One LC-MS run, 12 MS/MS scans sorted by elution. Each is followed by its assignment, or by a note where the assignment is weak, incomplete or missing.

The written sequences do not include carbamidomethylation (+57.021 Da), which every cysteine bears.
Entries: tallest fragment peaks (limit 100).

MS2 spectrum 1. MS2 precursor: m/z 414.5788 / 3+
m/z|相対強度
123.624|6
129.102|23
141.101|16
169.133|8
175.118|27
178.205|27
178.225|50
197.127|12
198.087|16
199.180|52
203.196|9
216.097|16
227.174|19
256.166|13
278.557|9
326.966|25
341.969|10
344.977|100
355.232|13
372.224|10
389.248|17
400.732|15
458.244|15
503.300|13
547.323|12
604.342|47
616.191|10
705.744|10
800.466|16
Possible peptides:
- LIQSPVTNK(gg)K: 0.98
Species: Homo sapiens
Neutral mass: 1240.715 Da
Residues the ladder does not order: P5-V6, K9-K10
Explained peaks: a2 (199.180); y4 (604.342); y1-H2O (129.102); b2 (227.174); y2 (389.248); y6 (800.466); y6^2 (400.732); y3 (503.300); b3 (355.232); y2-NH3 (372.224)

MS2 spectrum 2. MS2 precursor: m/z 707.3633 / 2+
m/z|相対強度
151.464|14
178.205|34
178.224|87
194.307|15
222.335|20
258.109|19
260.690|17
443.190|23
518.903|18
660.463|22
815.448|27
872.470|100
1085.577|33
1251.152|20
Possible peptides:
- (ac)-ASGAGGVGGGGGGK(gg)IR: 0.90
Species: Homo sapiens
Neutral mass: 1412.712 Da
Residues the ladder does not order: A1-G3, G9-R16
Explained peaks: y9 (872.470); y12 (1085.577); y8 (815.448); b6 (443.190); b3 (258.109)

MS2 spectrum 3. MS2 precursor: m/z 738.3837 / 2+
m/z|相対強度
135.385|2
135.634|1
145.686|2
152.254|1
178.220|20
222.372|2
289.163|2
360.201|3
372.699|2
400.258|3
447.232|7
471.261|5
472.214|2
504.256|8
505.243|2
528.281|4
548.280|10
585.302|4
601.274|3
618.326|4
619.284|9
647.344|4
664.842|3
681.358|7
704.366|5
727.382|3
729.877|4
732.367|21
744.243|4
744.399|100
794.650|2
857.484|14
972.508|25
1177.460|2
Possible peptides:
- FGGK(gg)DIPVTSANR: 0.99
Species: Homo sapiens
Neutral mass: 1474.753 Da
Residues the ladder does not order: G2-K4, N12-R13
Explained peaks: y7 (744.399); y9 (972.508); b6 (732.367); y8 (857.484); y5 (548.280); b5 (619.284); b4 (504.256); y4 (447.232); int. GK(gg)DI (528.281); y6 (647.344); b11-H2O^2 (585.302); parent-NH3^2 (729.877); y7-NH3 (727.382); b5-H2O (601.274); y3 (360.201); y12^2 (664.842); int. GGK(gg)D (472.214); y7^2 (372.699); y2 (289.163)

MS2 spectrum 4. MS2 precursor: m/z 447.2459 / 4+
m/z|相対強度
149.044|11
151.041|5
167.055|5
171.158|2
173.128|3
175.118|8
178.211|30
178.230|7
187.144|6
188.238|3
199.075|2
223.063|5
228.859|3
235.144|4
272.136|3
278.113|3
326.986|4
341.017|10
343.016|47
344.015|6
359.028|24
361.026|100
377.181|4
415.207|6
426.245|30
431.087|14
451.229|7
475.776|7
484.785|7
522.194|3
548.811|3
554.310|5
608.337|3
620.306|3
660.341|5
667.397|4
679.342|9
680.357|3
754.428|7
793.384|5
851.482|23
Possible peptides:
- VYNASSTIVPSLK(gg)HR: 0.99
Species: Homo sapiens
Neutral mass: 1784.954 Da
Residues the ladder does not order: V1-N3, A4-I8, K13-H14
Explained peaks: y6^2 (426.245); y6 (851.482); y1 (175.118); y5 (754.428); y7^2 (475.776); y3 (554.310); b3 (377.181); y4 (667.397); a2 (235.144)

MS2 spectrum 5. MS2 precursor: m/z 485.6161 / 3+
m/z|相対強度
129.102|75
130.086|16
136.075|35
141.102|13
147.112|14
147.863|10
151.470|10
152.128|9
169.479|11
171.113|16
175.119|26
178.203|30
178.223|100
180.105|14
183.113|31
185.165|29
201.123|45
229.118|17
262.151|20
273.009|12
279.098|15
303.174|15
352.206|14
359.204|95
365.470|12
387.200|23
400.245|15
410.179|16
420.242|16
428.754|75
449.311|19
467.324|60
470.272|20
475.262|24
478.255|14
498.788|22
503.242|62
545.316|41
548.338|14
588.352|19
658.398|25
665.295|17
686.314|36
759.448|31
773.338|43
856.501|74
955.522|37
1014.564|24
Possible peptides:
- EVVIGTPTLK(gg)QR: 0.99
Species: Homo sapiens
Neutral mass: 1453.826 Da
Residues the ladder does not order: E1-V2, V3-I4, G5-T6
Explained peaks: y6^2 (428.754); y6 (856.501); a2 (201.123); y3 (545.316); y5 (759.448); y1 (175.119); y4 (658.398); y8 (1014.564); y8-H2O^2 (498.788); y7-H2O^2 (470.272); b2 (229.118); y6-NH3^2 (420.242); y2 (303.174)

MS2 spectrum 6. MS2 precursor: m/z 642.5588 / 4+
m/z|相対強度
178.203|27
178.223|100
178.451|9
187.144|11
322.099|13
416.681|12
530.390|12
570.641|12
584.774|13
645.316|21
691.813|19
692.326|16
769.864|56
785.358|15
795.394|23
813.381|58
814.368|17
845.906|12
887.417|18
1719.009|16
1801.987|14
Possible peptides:
- TLHETVNFSGVK(gg)RPFCSEGCK: 0.50
- TLHETVNFSGVKRPFCSEGCK(gg): 0.10
- anything else: 0.40
Neutral mass: 2566.206 Da
Explained peaks for the first candidate: y13^2 (813.381); y12^2 (769.864); b7 (795.394); y10^2 (691.813); b11-NH3^2 (584.774); a2 (187.144)

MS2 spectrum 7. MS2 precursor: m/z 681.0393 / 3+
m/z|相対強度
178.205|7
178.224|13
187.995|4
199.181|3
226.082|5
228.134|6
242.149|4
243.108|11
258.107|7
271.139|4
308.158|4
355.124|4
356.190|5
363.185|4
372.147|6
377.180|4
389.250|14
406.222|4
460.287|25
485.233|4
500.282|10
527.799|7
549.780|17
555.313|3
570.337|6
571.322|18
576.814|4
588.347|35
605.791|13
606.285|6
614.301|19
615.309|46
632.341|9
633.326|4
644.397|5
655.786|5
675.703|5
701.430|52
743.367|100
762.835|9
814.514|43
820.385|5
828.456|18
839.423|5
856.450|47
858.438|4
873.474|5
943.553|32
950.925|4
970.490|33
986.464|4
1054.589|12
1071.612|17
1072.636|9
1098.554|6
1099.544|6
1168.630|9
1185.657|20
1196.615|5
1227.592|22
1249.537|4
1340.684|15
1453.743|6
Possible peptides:
- RETLDQINQELIQAK(gg)K: 0.85
- RETLDQINQELIQAKK(gg): 0.10
Species: Homo sapiens
Neutral mass: 2040.096 Da
Residues the ladder does not order: R1-L4, K15-K16
Explained peaks for the first candidate: b6 (743.367); y5 (701.430); b7 (856.450); b5 (615.309); y6 (814.514); y4 (588.347); b8 (970.490); y7 (943.553); y3 (460.287); b10 (1227.592); y9 (1185.657); b10^2 (614.301); y4-NH3 (571.322); a7 (828.456); b9^2 (549.780); y8 (1071.612); b11 (1340.684); y2 (389.250); b10-NH3^2 (605.791); y8-NH3 (1054.589); int. NQ (243.108); b4 (500.282); y9-NH3 (1168.630); y8-NH3^2 (527.799); int. QE (258.107); y4-H2O (570.337); int. IN (228.134); b9 (1098.554); int. QIN (356.190); b7-NH3 (839.423); b5^2 (308.158); int. INQE (485.233); int. QI (242.149); b6-H2O^2 (363.185)

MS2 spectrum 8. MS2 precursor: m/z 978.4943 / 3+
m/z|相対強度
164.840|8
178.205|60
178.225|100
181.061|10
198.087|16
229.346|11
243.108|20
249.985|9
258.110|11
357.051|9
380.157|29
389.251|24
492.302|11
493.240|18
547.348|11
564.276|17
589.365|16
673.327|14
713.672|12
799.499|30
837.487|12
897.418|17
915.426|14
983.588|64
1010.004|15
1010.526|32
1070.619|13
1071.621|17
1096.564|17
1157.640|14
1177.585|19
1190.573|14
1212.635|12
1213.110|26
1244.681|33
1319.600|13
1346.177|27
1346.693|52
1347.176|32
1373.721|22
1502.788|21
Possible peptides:
- QNPGLAYGNPYSGIQESSSPSPLSIK(gg)K: 0.85
- anything else: 0.15
Species: Homo sapiens
Neutral mass: 2932.461 Da
Residues the ladder does not order: Q1-N2, P3-N9, P10-G13, I14-Q15, P20-S21, P22-L23, S24-I25, K26-K27
Explained peaks: y8 (983.588); y11 (1244.681); y6 (799.499); b4-NH3 (380.157); y25^2 (1346.177); y2 (389.251); y12 (1373.721); b2 (243.108); b5-NH3 (493.240); b6-NH3 (564.276); b9-H2O (897.418); y9+i (1071.621); y4 (589.365); y18^2 (1010.004); y10 (1157.640); b9 (915.426); y9 (1070.619); b13 (1319.600); int. QE (258.110); y8^2 (492.302)

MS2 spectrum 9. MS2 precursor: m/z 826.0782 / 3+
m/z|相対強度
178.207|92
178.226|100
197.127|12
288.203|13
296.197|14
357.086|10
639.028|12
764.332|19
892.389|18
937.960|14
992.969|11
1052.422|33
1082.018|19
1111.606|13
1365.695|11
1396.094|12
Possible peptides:
- ITVPDK(gg)TSLELLCQGCSGDIR: 0.90
Species: Homo sapiens
Neutral mass: 2475.213 Da
Residues the ladder does not order: I1-V3, P4-L12, G15-D19, I20-R21
Explained peaks: y9 (1052.422); y18^2 (1082.018); y7 (764.332); y8 (892.389); b3-H2O (296.197); y2 (288.203); b2-H2O (197.127)

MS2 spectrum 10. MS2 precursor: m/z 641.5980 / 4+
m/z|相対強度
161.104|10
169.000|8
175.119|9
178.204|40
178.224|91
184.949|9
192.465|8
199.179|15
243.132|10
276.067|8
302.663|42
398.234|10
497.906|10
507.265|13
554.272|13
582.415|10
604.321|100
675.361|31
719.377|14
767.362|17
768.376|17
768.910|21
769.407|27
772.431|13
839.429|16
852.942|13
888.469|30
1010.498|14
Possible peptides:
- LEFLHK(gg)TPVEEVPAAIAPFQGR: 0.90
Species: Homo sapiens
Neutral mass: 2562.363 Da
Residues the ladder does not order: L1-E2, F3-E11, P13-A14, F19-G21
Explained peaks: y5 (604.321); y5^2 (302.663); y6 (675.361); b15^2 (888.469); b12^2+i (769.407); b12^2 (768.910); b11^2 (719.377); y4 (507.265); b14^2 (852.942); b2 (243.132); y1 (175.119)

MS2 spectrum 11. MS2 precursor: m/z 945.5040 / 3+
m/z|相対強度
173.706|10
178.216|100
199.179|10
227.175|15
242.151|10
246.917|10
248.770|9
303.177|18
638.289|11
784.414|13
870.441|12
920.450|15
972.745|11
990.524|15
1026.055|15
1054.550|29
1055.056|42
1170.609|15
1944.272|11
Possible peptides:
- LIEEK(gg)GAVEALAAALAHISGATSVDQR: 0.90
Species: Homo sapiens
Neutral mass: 2833.490 Da
Residues the ladder does not order: E3-K5, V8-A16, H17-I18, S19-D25, Q26-R27
Explained peaks: y22^2+i (1055.056); y22^2 (1054.550); y2 (303.177); y11 (1170.609); y21^2 (1026.055); y20^2 (990.524); y9 (920.450); b2 (227.175); b6 (784.414); a2 (199.179)

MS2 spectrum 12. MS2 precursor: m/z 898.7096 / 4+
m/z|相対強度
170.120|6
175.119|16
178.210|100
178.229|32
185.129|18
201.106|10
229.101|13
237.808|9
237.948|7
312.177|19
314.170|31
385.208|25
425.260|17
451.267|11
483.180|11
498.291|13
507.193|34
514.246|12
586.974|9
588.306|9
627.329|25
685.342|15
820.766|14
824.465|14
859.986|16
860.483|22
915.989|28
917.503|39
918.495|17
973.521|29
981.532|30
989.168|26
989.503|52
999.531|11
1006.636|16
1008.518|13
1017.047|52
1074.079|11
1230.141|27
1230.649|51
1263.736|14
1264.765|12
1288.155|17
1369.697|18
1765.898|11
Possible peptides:
- ALEALEPMYDPDTLAQDANAAQQELK(gg)LLLHR: 0.99
Species: Homo sapiens
Neutral mass: 3590.809 Da
Residues the ladder does not order: A1-L2, P7-D10, P11-L14, N19-Q22, Q23-E24, L25-L28
Explained peaks: y25^3+i (989.503); y17^2 (1017.047); y21^2+i (1230.649); y15^2 (917.503); int. PMYD (507.193); b3 (314.170); y16^2 (981.532); y21^2 (1230.141); y25^3 (989.168); b4 (385.208); b6 (627.329); y14^2+i (860.483); y2 (312.177); b2 (185.129); y3 (425.260); y14^2 (859.986); y7 (1006.636); y1 (175.119); y13^2 (824.465); y9 (1263.736); y17-NH3^2 (1008.518); b5 (498.291); int. PM (229.101); int. PM-CO (201.106)

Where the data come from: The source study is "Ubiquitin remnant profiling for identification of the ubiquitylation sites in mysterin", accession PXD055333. Origin (species): Homo sapiens. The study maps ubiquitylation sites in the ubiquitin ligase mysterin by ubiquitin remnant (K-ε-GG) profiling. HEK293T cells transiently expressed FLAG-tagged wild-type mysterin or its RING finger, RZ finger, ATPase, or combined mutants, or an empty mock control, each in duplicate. Sample conditions: strain: HEK293T; material: cells; genotype: mysterin RING finger mutant (H4014N) overexpression; extract: K-ε-GG ubiquitin remnant peptide enrichment. The peptides result from digestion with trypsin. Instrument used: Orbitrap Fusion Lumos. Fragmentation used: HCD.